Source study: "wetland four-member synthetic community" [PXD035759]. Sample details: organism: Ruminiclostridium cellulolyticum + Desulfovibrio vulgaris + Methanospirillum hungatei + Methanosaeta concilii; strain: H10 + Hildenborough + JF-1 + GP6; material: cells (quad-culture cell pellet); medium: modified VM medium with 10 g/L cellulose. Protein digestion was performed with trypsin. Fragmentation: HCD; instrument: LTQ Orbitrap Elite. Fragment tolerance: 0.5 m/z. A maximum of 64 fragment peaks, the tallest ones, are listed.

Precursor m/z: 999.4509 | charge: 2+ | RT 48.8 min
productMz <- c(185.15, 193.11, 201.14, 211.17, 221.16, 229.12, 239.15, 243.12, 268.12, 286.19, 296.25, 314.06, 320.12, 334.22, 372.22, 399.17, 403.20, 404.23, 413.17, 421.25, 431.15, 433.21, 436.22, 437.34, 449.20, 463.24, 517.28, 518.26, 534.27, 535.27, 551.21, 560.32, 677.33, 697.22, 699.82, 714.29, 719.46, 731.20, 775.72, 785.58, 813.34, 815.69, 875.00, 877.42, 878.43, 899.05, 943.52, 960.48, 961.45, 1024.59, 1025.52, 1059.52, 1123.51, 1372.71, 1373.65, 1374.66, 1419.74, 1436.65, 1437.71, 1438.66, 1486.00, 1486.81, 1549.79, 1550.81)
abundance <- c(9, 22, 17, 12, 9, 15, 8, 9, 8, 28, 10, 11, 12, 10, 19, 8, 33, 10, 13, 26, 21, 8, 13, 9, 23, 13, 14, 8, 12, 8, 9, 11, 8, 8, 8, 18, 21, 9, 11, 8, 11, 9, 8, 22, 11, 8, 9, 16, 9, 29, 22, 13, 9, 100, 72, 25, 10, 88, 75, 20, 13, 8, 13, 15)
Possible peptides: {"EVGYLPSEVFYYDNM[Oxidation]R": "99%"}
Molecular formula: C91H128N20O29S
Theoretical neutral mass: 1996.8877 Da
Share of listed intensity explained: 43%
Taxon: Ruminiclostridium cellulolyticum
Precursor neutral mass: 1996.887 Da
Explained peaks:
y11: 1436.65
y11 iso1: 1437.71
y7: 1024.59
b3: 286.19
a4: 421.25
b4: 449.20
y7 iso1: 1025.52
y6: 877.42
b4-H2O: 431.15
y5: 714.29
a2: 201.14
y12 iso1: 1550.81
b2: 229.12
y3: 436.22
y12: 1549.79
y4-NH3 or a5: 534.27
b2-H2O: 211.17
y6 iso1: 878.43
y4: 551.21
y8: 1123.51
b3-H2O: 268.12
y5-NH3: 697.22